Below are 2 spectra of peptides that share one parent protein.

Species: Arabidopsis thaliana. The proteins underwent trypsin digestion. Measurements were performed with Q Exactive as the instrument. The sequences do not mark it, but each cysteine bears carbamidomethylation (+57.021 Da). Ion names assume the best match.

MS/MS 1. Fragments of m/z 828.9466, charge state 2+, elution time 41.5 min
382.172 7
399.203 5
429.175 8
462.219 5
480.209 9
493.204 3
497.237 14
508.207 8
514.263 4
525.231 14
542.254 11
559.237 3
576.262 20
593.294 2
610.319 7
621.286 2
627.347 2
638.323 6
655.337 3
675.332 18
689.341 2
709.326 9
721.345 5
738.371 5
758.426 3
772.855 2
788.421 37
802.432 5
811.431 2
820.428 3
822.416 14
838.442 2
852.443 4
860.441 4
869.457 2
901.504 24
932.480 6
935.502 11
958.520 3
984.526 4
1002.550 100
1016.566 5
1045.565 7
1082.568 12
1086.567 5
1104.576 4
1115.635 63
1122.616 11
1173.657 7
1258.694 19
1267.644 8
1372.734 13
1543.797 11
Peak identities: 462.219 (y4), 576.262 (y5), 675.332 (y6), 788.421 (y7), 901.504 (y8), 1002.550 (y9), 1115.635 (y10), 1258.694 (y11), 1372.734 (y12), 1543.797 (y14), 399.203 (b4), 542.254 (b5), 655.337 (b6), 559.237 (y5-17), 984.526 (y9-18), 382.172 (b4-17), 525.231 (b5-17), 638.323 (b6-17), 738.371 (b7-18), 852.443 (b8-17), 514.263 (a5), 627.347 (a6), 820.428 (prec-17^2+), 429.175 (int GNNE(me))
Leading candidate: IGNNE(me)ITILVNDAEK
ID confidence: good
Also possible: none

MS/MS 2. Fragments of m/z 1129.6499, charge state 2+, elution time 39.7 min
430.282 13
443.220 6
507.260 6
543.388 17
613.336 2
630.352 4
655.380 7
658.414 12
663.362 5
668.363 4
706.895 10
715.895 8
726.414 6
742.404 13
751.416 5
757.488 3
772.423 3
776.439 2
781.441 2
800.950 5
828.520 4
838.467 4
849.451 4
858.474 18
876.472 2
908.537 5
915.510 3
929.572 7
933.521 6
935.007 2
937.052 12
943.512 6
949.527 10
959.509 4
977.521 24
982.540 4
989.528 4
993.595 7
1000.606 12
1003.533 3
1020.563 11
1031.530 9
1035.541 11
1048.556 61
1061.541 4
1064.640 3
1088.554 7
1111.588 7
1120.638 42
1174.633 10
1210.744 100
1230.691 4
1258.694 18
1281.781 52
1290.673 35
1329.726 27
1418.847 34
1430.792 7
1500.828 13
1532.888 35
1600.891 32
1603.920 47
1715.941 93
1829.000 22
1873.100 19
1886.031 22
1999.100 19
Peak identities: 543.388 (y5), 658.414 (y6), 757.488 (y7), 828.520 (y8), 929.572 (y9), 1000.606 (y10), 1210.744 (y12), 1281.781 (y13), 1418.847 (y14), 1532.888 (y15), 1603.920 (y16), 908.537 (y18^2+), 1873.100 (y19), 937.052 (y19^2+), 993.595 (y20^2+), 443.220 (b5), 655.380 (b7), 726.414 (b8), 977.521 (b10), 1048.556 (b11), 1258.694 (b13), 1329.726 (b14), 1430.792 (b15), 715.895 (b15^2+), 751.416 (b16^2+), 1600.891 (b17), 800.950 (b17^2+), 1829.000 (b19), 1886.031 (b20), 943.512 (b20^2+), 1999.100 (b21), 959.509 (b10-18), 1031.530 (b11-17), 706.895 (b15-18^2+), 742.404 (b16-18^2+), 849.451 (b18-18^2+), 935.007 (b20-17^2+), 949.527 (a10), 1020.563 (a11), 1120.638 (prec-18^2+)
Leading candidate: SGQIGVLANHAPIATAVDIGILK
ID confidence: firm
Also possible: none

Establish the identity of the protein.
ATP synthase epsilon chain, chloroplastic (atpE, P09468).

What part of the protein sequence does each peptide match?
SGQIGVLANHAPIATAVDIGILK (28-50), IGNNEITILVNDAEK (69-83).

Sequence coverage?
They cover 29% of the protein, 38 of its 132 residues.